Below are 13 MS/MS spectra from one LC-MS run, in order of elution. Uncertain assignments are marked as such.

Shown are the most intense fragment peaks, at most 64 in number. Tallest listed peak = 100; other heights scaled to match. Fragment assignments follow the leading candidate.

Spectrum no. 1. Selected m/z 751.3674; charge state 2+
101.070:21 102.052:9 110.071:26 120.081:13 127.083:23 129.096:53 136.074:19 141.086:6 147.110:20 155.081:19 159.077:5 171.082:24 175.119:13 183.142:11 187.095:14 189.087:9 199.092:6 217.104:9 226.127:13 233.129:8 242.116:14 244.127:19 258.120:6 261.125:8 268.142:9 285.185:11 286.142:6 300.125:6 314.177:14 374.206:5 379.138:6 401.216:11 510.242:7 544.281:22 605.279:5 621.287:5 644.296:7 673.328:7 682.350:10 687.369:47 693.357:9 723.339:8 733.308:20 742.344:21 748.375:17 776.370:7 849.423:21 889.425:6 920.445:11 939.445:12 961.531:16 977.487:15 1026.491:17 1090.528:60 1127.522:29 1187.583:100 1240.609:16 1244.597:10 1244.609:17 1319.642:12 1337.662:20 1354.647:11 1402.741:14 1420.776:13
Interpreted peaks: 136.074 immonium Y; 233.129 a2+; 261.125 b2+; 374.206 b3+; 544.281 b5-H2O+; 742.344 prec-NH3++; 776.370 y6+; 939.445 y7+; 1026.491 y8+; 1127.522 y9+; 1240.609 y10+; 1319.642 y11-H2O+; 1337.662 y11+
Possible peptides:
- YPLTSYEEENKK picked at isotope +1 - 0.99
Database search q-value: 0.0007

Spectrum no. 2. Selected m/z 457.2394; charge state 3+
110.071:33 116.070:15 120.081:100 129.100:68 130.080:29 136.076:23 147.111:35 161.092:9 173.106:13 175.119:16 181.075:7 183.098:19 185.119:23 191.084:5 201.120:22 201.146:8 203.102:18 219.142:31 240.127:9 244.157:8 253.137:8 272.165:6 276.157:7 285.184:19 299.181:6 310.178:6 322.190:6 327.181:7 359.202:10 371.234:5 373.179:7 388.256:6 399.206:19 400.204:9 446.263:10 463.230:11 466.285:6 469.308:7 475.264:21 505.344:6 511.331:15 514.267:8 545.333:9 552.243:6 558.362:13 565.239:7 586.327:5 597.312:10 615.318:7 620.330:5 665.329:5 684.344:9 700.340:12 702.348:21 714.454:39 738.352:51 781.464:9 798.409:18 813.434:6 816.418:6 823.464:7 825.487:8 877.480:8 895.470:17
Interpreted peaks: none
Possible peptides: no reliable match

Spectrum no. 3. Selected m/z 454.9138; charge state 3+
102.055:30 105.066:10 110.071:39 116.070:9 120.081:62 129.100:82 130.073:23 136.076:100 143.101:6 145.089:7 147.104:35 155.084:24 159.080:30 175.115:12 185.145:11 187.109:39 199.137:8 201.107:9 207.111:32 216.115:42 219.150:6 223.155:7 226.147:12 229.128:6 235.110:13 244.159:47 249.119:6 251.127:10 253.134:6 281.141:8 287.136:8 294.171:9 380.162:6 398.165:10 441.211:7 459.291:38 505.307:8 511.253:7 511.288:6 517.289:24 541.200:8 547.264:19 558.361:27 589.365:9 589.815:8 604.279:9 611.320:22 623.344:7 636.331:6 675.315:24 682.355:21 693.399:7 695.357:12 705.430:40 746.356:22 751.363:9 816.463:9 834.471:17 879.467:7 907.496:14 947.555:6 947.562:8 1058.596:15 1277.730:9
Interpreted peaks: 102.055 a1+; 120.081 immonium F; 287.136 internal ASQ; 398.165 b4-H2O+; 459.291 y4+; 511.253 b5-H2O+; 558.361 y5+; 705.430 y6+; 816.463 y7-H2O+; 834.471 y7+; 947.555 y8+; 1058.596 y9-NH3+
Possible peptides:
- EASQLEFVSKPK - 0.90
Mass error: +0.4 ppm; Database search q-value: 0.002

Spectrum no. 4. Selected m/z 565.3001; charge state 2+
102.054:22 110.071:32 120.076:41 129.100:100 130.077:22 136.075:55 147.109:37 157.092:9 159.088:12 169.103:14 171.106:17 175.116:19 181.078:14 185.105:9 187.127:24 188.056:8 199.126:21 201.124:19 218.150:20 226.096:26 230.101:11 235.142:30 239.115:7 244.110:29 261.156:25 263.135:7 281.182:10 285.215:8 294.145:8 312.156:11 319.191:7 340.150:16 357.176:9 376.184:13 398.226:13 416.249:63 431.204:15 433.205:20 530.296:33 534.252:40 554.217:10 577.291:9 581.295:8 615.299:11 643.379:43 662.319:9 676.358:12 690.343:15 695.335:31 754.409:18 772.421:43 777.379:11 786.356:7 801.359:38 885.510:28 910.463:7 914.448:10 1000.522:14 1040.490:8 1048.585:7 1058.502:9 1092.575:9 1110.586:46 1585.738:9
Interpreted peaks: 102.054 immonium E; 201.124 y2-NH3+; 218.150 y2+; 340.150 b3-NH3+; 357.176 b3+; 416.249 y4+; 530.296 y5+; 581.295 b5-H2O+; 643.379 y6+; 695.335 b6-H2O+; 754.409 y7-H2O+; 772.421 y7+; 885.510 y8+; 1000.522 y9+
Possible peptides:
- QDLELNPTAK picked at isotope +1 - 0.99
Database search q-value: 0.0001

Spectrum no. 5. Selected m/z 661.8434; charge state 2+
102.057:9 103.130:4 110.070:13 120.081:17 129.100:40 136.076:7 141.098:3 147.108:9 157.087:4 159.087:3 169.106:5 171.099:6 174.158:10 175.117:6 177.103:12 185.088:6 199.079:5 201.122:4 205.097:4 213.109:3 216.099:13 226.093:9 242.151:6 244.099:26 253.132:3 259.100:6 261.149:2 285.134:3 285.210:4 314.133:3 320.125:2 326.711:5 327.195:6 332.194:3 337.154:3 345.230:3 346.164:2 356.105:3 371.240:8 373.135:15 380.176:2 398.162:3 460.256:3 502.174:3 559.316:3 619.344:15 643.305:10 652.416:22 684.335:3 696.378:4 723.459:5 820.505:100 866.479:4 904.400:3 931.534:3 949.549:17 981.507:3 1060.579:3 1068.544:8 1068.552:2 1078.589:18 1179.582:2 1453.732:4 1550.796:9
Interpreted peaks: 175.117 y1+; 216.099 a2+; 326.711 y6++; 356.105 b3-NH3+; 371.240 y3+; 373.135 b3+; 502.174 b4+; 652.416 y6+; 723.459 y7+; 820.505 y8+; 931.534 y9-H2O+; 949.549 y9+; 1060.579 y10-H2O+; 1078.589 y10+
Possible peptides:
- NEEEPAPALPVR picked at isotope +1 - 0.99
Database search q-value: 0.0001

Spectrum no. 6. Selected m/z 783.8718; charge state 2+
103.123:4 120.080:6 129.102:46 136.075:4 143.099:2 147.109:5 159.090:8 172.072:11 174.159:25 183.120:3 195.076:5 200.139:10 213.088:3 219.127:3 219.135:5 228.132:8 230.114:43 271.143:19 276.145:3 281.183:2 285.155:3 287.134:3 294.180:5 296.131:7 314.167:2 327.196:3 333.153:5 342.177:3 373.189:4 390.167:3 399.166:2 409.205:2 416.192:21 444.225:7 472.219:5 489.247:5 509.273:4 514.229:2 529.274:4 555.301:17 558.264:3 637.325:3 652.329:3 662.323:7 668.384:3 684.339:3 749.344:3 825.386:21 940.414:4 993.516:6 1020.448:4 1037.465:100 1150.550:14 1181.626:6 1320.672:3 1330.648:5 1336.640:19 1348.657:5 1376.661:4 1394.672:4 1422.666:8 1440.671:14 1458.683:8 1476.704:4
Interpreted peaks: 136.075 immonium Y; 159.090 immonium W; 213.088 b2-NH3+; 230.114 b2+; 399.166 b3-NH3+; 416.192 b3+; 529.274 b4+; 662.323 y7+; 825.386 y8+; 940.414 y9+; 1020.448 y10-NH3+; 1037.465 y10+; 1150.550 y11+; 1336.640 y12+
Possible peptides:
- TQWLPDYGANSTGR picked at isotope +1 - 0.90
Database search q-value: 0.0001

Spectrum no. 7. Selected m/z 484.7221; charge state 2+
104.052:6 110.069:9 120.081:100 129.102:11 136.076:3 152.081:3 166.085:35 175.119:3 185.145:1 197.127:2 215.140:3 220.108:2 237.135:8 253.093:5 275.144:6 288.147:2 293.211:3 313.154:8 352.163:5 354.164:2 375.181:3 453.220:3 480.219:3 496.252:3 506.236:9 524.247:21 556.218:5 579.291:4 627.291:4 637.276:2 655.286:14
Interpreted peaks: 104.052 immonium M; 120.081 immonium F; 175.119 y1+; 313.154 b3+; 506.236 y4-H2O+; 524.247 y4+; 637.276 y5-H2O+; 655.286 y5+
Possible peptides:
- QPSMDFSR picked at isotope +1 - 0.25

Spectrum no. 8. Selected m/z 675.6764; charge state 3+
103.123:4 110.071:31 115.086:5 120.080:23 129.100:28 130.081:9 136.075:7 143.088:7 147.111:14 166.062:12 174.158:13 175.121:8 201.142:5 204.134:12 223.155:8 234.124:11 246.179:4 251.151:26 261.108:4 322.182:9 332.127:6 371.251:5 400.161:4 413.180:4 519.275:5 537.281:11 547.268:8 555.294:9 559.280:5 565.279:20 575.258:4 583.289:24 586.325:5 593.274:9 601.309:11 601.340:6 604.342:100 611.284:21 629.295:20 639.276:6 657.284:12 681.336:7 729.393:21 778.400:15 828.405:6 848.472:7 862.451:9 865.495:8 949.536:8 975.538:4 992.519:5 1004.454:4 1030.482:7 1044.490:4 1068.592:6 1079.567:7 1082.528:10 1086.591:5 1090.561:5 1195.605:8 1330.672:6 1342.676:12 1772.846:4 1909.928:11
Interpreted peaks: 110.071 immonium H; 120.080 immonium F; 129.100 y1-H2O+; 147.111 y1+; 204.134 y2+; 223.155 a2+; 251.151 b2+; 322.182 b3+; 332.127 internal AME; 413.180 internal PEW; 583.289 internal PEWIG; 681.336 b6+; 729.393 y6+; 828.405 b7+; 1082.528 y9+; 1195.605 y10+; 1342.676 y11+; 1772.846 y15+; 1909.928 y16+
Possible peptides:
- LHAMEVFLSEHPEWIGK picked at isotope +2 - 0.99
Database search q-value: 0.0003

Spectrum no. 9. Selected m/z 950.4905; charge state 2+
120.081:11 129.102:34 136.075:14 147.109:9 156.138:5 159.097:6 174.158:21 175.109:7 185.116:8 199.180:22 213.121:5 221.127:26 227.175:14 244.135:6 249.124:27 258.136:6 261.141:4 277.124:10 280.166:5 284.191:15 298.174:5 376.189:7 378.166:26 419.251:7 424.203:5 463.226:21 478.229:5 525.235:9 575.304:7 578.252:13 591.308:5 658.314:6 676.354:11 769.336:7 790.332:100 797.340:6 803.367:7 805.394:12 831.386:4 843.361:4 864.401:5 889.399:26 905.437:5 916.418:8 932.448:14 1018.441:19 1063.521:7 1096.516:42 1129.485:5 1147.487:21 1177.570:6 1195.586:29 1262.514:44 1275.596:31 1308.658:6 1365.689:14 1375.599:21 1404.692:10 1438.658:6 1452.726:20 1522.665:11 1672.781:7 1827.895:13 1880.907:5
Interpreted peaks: 129.102 y1-H2O+; 136.075 immonium Y; 199.180 a2+; 227.175 b2+; 575.304 y5+; 591.308 b6+; 676.354 y6+; 805.394 y7+; 916.418 y8-NH3+; 1096.516 y9+; 1177.570 y10-H2O+; 1195.586 y10+; 1308.658 y11+; 1365.689 y12+; 1452.726 y13+
Possible peptides:
- ILGYSGLVYQETIGEEK picked at isotope +1 - 0.99
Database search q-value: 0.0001

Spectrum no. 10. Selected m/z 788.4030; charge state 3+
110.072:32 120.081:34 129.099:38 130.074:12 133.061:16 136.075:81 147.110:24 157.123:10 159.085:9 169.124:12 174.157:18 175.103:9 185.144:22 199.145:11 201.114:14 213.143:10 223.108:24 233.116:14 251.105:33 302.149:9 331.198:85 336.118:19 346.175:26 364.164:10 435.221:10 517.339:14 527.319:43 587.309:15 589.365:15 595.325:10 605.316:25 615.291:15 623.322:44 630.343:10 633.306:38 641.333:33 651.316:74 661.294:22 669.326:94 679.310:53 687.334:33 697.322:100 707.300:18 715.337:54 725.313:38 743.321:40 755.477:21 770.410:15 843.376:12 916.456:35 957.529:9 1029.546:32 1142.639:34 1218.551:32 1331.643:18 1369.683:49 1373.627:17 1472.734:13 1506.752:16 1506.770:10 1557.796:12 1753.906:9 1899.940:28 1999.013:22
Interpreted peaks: 110.072 immonium H; 120.081 immonium F; 136.075 immonium Y; 223.108 a2+; 251.105 b2+; 331.198 y3+; 346.175 b3-H2O+; 527.319 y5+; 957.529 y9+; 1369.683 y13+; 1506.752 b13+; 1899.940 y17+; 1999.013 y18+
Possible peptides:
- YSIVFFVHPDAETTLDPVPSK picked at isotope +1 - 0.90
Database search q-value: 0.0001

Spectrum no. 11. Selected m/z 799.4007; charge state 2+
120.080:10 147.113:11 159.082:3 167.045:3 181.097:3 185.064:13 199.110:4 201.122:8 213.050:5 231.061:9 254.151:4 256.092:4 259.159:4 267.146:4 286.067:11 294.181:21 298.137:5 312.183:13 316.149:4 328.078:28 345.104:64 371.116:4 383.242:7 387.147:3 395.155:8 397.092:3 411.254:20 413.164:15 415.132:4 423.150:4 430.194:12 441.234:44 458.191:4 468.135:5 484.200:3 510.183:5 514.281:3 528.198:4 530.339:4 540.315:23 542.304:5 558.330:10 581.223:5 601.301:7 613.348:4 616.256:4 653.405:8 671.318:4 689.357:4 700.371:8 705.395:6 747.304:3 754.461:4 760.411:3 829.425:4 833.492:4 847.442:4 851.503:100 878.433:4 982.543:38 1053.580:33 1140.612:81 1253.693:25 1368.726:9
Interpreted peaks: 120.080 immonium F; 147.113 y1+; 181.097 internal PT-H2O; 199.110 internal PT; 201.122 internal IS; 213.050 b2-NH3+; 231.061 internal N[Deamidated]D; 294.181 y2+; 316.149 internal DIS; 328.078 b3-NH3+; 345.104 b3+; 430.194 a4+; 458.191 b4+; 528.198 b5-NH3+; 540.315 y4+; 558.330 internal PTLVF; 616.256 b6+; 653.405 y5+; 705.395 internal PTLVFF; 747.304 b7+; 833.492 y7-H2O+; 851.503 y7+; 982.543 y8+; 1053.580 y9+; 1140.612 y10+; 1253.693 y11+; 1368.726 y12+
Possible peptides:
- NN[Deamidated]DISAMPTLVFFK - 0.75
- N[Deamidated]NDISAMPTLVFFK - 0.25

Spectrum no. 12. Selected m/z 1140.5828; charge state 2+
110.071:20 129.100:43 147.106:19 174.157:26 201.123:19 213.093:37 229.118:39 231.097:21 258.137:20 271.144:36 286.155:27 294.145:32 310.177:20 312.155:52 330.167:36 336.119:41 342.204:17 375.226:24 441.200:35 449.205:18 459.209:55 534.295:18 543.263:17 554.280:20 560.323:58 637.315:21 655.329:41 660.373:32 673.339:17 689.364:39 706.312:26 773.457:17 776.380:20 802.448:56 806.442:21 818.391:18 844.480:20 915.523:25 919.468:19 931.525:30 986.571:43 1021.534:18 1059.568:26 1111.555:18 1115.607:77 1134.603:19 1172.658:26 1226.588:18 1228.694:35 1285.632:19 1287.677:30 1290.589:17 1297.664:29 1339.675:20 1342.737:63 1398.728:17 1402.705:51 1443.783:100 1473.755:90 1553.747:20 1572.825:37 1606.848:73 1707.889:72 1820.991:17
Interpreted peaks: 110.071 immonium H; 201.123 internal TV; 229.118 internal VE; 231.097 b2+; 310.177 y2+; 312.155 b3-H2O+; 330.167 b3+; 342.204 internal VEL; 441.200 b4-H2O+; 459.209 b4+; 554.280 b5-H2O+; 560.323 y4+; 655.329 b6-H2O+; 673.339 b6+; 689.364 y5+; 802.448 y6+; 818.391 b7-H2O+; 915.523 y7+; 986.571 y8+; 1115.607 y9+; 1228.694 y10+; 1342.737 y11+; 1443.783 y12+; 1572.825 b14-H2O+; 1606.848 y13+; 1707.889 y14+; 1820.991 y15+
Possible peptides:
- ETVELTYTNIEAILEHIYK picked at isotope +1 - 0.90
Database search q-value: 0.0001

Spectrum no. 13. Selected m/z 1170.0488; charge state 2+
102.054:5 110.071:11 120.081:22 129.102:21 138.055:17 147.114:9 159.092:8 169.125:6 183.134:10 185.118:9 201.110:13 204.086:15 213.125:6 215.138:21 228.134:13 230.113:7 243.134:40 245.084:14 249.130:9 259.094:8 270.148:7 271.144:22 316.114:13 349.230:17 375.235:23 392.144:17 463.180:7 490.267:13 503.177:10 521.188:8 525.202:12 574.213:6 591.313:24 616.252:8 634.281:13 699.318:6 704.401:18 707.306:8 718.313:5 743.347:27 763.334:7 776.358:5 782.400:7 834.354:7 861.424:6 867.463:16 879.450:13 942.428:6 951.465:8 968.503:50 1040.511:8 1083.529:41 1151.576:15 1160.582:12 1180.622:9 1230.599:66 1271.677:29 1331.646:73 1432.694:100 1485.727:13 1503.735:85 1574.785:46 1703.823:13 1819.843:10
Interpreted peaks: 120.081 immonium F; 215.138 a2+; 243.134 b2+; 259.094 internal EE; 316.114 internal DEA; 375.235 y3+; 392.144 internal EFD; 490.267 y4+; 521.188 internal EEFD; 591.313 y5+; 616.252 b5-H2O+; 634.281 b5+; 704.401 y6+; 834.354 b7+; 867.463 y7+; 951.465 y8-NH3+; 968.503 y8+; 1083.529 y9+; 1230.599 y10+; 1331.646 y11+; 1432.694 y12+; 1485.727 y13-H2O+; 1503.735 y13+; 1574.785 y14+; 1703.823 y15+
Possible peptides:
- LEEFDEAATTFDTYLTDLSR picked at isotope +2 - 0.99
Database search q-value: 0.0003

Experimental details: Digestion of the proteins employed trypsin.